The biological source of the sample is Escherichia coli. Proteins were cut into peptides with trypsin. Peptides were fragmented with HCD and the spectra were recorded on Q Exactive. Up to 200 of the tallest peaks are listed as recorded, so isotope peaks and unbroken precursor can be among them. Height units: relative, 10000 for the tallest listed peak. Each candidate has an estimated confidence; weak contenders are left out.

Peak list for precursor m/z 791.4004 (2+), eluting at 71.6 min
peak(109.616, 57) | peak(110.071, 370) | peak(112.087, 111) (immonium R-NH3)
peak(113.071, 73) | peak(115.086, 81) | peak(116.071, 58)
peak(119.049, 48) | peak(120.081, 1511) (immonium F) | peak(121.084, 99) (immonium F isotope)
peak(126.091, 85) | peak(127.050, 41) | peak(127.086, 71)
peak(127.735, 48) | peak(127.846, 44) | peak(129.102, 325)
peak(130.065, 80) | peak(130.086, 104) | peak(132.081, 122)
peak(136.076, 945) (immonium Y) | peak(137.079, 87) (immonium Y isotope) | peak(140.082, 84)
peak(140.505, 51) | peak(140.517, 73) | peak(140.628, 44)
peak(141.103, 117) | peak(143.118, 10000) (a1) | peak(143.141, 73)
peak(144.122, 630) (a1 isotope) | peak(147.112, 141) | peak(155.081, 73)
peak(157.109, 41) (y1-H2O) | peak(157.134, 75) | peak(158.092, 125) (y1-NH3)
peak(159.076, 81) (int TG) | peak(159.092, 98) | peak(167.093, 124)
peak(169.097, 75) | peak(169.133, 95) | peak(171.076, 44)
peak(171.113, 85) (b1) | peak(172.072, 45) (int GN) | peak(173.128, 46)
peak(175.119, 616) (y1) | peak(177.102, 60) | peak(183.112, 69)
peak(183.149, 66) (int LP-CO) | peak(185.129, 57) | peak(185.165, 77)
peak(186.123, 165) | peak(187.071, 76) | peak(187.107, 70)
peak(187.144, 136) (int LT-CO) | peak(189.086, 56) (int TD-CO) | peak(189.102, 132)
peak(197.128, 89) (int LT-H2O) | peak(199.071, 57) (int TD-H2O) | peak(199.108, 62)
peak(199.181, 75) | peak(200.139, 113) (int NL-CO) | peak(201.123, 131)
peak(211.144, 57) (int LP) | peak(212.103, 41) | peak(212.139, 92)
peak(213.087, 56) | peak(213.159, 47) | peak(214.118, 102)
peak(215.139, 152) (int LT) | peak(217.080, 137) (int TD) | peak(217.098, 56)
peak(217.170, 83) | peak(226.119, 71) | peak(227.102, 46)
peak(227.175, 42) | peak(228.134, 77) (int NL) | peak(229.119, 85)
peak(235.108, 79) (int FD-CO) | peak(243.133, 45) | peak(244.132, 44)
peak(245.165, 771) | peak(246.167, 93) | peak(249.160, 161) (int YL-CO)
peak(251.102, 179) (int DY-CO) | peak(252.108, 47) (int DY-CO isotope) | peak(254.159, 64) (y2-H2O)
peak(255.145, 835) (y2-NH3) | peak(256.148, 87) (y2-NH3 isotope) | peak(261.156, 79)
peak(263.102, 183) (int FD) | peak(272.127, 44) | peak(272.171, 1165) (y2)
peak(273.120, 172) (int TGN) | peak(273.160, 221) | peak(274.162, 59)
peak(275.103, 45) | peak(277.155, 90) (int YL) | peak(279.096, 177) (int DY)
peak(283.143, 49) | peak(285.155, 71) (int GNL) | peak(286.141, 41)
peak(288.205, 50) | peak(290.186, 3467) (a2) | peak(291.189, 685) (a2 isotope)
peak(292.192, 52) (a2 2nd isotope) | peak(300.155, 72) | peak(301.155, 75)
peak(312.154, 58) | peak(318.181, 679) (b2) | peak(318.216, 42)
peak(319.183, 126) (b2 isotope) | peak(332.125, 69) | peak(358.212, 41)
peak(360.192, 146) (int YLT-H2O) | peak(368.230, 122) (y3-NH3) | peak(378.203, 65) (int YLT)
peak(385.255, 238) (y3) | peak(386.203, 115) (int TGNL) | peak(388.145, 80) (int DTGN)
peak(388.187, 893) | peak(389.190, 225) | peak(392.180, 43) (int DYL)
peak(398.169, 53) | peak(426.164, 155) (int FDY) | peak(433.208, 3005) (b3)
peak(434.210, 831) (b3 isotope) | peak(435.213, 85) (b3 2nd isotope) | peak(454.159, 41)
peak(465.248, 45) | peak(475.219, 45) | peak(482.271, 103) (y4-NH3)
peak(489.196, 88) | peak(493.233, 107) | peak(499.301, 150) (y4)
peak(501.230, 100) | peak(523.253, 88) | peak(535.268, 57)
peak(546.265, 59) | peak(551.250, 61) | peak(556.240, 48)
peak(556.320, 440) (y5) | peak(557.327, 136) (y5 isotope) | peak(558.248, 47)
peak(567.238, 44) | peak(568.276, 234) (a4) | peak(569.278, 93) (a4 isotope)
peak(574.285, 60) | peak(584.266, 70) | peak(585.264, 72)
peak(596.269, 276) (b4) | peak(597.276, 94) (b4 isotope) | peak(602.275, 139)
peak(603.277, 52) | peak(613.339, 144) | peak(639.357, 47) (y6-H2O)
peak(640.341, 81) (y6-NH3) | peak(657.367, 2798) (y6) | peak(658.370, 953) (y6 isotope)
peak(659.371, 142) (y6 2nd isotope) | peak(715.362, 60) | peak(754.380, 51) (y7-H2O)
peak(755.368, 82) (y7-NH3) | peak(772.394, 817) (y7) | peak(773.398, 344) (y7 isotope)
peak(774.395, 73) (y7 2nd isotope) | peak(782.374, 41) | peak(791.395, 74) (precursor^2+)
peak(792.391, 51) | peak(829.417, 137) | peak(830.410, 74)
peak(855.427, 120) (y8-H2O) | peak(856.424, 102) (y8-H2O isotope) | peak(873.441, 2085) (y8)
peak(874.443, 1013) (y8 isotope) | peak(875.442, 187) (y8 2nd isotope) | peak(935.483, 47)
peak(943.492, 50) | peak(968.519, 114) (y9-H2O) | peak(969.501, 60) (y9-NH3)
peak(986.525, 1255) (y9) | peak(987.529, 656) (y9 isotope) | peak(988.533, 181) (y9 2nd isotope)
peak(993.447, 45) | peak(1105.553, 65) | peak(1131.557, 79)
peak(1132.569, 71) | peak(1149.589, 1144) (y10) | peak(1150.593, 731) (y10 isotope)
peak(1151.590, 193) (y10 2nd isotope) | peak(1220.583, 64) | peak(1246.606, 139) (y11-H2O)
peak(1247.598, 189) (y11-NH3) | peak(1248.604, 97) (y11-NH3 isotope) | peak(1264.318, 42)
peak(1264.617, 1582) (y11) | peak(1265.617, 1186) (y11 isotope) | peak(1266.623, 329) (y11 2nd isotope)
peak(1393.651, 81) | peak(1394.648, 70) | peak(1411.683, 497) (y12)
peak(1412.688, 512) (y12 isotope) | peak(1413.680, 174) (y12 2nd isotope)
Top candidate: (cam)-LFDYLTDTGNLPR (high)
Mods: carbamidomethylation on the N-terminus
Precursor mass error: +1.8 ppm
Explained intensity: 83%
Backbone bonds with an ion: 12 of 12
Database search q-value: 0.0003
Taxon: Escherichia coli